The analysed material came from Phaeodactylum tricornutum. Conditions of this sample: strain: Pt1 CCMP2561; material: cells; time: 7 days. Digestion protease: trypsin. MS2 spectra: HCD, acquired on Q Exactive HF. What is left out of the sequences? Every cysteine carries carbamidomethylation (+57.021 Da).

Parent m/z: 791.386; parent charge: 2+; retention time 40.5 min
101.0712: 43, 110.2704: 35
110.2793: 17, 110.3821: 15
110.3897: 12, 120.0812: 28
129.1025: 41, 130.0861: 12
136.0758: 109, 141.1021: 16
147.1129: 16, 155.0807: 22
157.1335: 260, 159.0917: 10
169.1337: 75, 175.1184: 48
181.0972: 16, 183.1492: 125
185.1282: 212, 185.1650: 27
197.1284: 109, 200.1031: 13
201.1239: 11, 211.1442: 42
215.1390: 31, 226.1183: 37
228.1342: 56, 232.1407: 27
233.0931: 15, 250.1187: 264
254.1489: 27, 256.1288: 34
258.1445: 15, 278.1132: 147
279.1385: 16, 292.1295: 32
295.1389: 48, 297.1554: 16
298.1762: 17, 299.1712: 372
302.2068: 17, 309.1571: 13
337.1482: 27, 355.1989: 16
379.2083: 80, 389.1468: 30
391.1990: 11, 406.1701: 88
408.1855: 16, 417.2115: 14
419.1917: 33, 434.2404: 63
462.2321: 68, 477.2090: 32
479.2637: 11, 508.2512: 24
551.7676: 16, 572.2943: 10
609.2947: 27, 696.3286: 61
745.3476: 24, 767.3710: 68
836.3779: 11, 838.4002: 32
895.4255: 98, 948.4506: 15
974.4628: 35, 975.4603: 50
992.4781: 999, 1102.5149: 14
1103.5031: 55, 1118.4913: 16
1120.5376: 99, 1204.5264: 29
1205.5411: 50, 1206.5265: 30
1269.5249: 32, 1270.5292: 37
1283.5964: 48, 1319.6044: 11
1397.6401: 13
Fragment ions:
m/z 992.48: y10
m/z 299.17: b3
m/z 250.12: internal NY-CO
m/z 157.13: a2
m/z 185.13: b2
m/z 278.11: internal NY
m/z 136.08: imm(Y)
m/z 1120.54: y11
m/z 895.43: y9
m/z 406.17: internal NYQ
m/z 379.21: y3
m/z 462.23: b4
m/z 767.37: y7
m/z 434.24: a4
m/z 696.33: y6
m/z 228.13: internal IN
m/z 1103.50: y11-NH3
m/z 975.46: y10-NH3
m/z 1283.60: y12
m/z 175.12: y1
m/z 101.07: imm(Q)
m/z 226.12: internal QP
m/z 974.46: y10-H2O
m/z 292.13: internal YQ
m/z 838.40: y8
m/z 120.08: imm(F)
m/z 609.29: y5
m/z 232.14: y2
m/z 508.25: y4
m/z 155.08: internal PG
m/z 297.16: internal PGAA
m/z 551.77: y11-H2O^2
m/z 1102.51: y11-H2O
m/z 1397.64: y13
m/z 200.10: internal GAA
m/z 391.20: internal INY
Likeliest peptide: AINYQPGAASTEFGR 0.99
Matched intensity: 74% | Protein: Uncharacterized protein (PHATRDRAFT_37959, B7G4J1) | Position in protein: 41-55 | Organism: Phaeodactylum tricornutum | Observed mass: 1580.757 Da